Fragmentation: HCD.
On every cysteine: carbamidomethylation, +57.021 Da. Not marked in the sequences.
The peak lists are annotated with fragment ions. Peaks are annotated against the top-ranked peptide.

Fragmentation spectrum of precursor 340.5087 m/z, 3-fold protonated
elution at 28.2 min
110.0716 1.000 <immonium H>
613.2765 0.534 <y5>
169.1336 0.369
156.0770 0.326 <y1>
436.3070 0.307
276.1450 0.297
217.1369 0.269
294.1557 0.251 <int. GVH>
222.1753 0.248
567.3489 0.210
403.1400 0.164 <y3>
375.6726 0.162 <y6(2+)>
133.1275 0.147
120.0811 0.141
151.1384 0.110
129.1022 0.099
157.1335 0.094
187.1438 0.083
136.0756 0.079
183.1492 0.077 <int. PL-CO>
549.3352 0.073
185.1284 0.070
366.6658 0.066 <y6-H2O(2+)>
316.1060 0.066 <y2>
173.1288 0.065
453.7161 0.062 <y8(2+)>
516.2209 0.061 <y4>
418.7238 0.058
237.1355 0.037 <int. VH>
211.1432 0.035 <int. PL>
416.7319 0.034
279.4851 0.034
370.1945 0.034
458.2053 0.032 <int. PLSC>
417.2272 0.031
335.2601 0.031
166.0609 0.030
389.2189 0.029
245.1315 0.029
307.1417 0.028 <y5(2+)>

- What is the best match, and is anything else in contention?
  LGVHPLSCH (0.99)

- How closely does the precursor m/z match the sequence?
  Referenced to the computed m/z of 340.5079, the error is +2.4 ppm.

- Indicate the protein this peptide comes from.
  L-lactate dehydrogenase A chain (LDHA, P00338), residues 178 to 186.

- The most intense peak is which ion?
  That peak, m/z 110.0716, is immonium H: the immonium ion of histidine.

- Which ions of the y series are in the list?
  y1, y2, y3, y4, y5, y6 and y8.